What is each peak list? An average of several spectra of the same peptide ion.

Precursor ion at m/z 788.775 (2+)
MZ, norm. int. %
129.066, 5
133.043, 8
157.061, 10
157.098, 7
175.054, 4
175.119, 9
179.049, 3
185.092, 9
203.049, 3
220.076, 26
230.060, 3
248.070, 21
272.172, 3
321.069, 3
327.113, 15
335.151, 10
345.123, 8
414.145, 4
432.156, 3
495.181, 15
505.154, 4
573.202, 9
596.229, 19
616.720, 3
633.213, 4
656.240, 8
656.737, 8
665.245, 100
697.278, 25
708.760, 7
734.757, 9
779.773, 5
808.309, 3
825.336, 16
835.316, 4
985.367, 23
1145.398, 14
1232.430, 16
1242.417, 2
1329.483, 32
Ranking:
  C[Carbamidomethyl]SPSC[Carbamidomethyl]C[Carbamidomethyl]QTTC[Carbamidomethyl]C[Carbamidomethyl]R: near certain, 99%
Mods: carbamidomethylation on C1, carbamidomethylation on C5, carbamidomethylation on C6, carbamidomethylation on C10 and carbamidomethylation on C11
Chemical formula: C55H93N21O23S5
Theoretical neutral mass: 1575.5357 Da
Explained intensity: 91%
Bonds covered: 11 of 11
Species: Homo sapiens
Order not shown by the fragments: none
Interpreted peaks: 175.119 (y1); 335.151 (y2); 495.181 (y3); 596.229 (y4); 697.278 (y5); 825.336 (y6); 985.367 (y7); 1145.398 (y8); 573.202 (y8^2); 1232.430 (y9); 616.720 (y9^2); 1329.483 (y10); 665.245 (y10^2); 708.760 (y11^2); 248.070 (b2); 345.123 (b3); 432.156 (b4); 808.309 (y6-NH3); 656.240 (y10-H2O^2); 656.737 (y10-NH3^2); 230.060 (b2-H2O); 327.113 (b3-H2O); 414.145 (b4-H2O); 133.043 (a1); 220.076 (a2); 779.773 (prec-H2O^2); 157.098 (int. SP-CO); 185.092 (int. SP); 321.069 (int. C[Carbamidomethyl]C[Carbamidomethyl]); 505.154 (int. PSC[Carbamidomethyl]C[Carbamidomethyl]); 633.213 (int. PSC[Carbamidomethyl]C[Carbamidomethyl]Q)

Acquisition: Material from Homo sapiens was analysed. Fragment ions were generated by HCD.